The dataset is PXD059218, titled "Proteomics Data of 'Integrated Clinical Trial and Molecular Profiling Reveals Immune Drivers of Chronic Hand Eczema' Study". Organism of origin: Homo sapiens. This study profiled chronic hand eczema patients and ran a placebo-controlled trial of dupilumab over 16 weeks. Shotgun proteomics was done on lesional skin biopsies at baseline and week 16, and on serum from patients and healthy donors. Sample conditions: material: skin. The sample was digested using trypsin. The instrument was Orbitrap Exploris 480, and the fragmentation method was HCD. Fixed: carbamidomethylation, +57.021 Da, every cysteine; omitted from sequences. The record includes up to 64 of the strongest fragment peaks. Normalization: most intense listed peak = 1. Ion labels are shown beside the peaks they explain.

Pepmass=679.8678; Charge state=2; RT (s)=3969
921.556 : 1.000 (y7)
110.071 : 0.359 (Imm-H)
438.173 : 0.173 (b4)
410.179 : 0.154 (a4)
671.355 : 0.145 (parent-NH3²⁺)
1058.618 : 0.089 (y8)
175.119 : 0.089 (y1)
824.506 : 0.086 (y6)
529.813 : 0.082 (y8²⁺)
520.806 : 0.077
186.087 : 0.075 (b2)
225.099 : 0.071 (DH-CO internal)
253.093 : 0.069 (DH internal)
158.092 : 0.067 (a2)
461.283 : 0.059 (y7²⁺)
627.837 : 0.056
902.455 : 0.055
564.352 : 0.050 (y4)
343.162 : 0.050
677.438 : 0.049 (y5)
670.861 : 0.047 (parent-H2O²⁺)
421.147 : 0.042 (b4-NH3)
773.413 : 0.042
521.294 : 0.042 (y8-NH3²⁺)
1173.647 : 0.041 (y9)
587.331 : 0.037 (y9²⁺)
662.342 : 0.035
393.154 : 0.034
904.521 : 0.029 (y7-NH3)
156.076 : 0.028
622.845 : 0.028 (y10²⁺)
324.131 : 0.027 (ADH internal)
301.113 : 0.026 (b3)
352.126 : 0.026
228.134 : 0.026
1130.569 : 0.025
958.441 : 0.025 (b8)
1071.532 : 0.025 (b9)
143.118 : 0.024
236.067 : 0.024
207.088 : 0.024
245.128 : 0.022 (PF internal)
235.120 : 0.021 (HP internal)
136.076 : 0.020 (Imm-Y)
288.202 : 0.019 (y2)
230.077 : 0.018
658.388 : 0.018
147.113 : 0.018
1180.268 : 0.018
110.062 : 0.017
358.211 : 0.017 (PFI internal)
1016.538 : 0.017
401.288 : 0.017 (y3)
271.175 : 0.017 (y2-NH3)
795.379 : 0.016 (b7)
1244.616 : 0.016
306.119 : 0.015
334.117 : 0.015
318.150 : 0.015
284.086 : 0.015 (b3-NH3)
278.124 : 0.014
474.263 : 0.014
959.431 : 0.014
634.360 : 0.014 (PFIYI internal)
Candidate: NADHPFIYIIR (confidence 0.99)
Modifications: none; Molecular formula: C64H95N17O16; Calculated monoisotopic mass: 1357.7143 Da; Mass error: +5.0 ppm; Explained intensity: 81%; Backbone bonds with an ion: 10 of 10; Taxon: Homo sapiens; Measured neutral mass: 1357.721 Da; Cleavage: one end was not made by the enzyme; Order not shown by the fragments: none